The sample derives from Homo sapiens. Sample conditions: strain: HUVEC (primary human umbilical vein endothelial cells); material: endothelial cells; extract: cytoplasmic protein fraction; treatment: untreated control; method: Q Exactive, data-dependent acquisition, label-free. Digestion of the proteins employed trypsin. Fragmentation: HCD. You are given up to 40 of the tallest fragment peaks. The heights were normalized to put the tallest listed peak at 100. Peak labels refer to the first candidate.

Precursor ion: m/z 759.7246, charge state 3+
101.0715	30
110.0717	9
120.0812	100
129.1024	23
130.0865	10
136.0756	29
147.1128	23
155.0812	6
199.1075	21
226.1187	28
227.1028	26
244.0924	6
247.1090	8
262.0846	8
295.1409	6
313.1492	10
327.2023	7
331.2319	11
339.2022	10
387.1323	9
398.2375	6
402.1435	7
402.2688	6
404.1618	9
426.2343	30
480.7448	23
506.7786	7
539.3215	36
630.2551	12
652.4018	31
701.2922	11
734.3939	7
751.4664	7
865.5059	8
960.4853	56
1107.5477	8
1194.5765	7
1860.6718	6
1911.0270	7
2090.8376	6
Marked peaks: Imm-F = 120.08, y9 = 960.49, b5 = 539.32, b6 = 652.40, Imm-Q = 101.07, b4 = 426.23, internal-PQ = 226.12, internal-PE = 227.10, y9²⁺ = 480.74, y1 = 147.11, y1-H2O = 129.10, internal-PE-CO = 199.11, internal-PEC(cam)TAA = 630.26, y3 = 331.23, b3 = 313.15, internal-PQL = 339.20, y1-NH3 = 130.09, internal-C(cam)TAA = 404.16, internal-PEC(cam) = 387.13, b8 = 865.51, y10 = 1107.55, internal-NM(ox) = 262.08, y11 = 1194.58, b7 = 751.47, y7 = 734.39, internal-LVN = 327.20, a4 = 398.24, y4 = 402.27, b3-H2O = 295.14
Call: SPQLILVNM(ox)ASFPEC(cam)TAAAIK, probability 99%
Molecular formula: C100H165N25O31S2
Mass error: -1.1 ppm
Share of listed intensity explained: 85%
Bond coverage: 13 of 20
Organism: Homo sapiens
Precursor neutral mass: 2276.152 Da
Residues whose order the peaks leave open: S1-Q3, M9-A10, P13-E14, C15-A17, A19-I20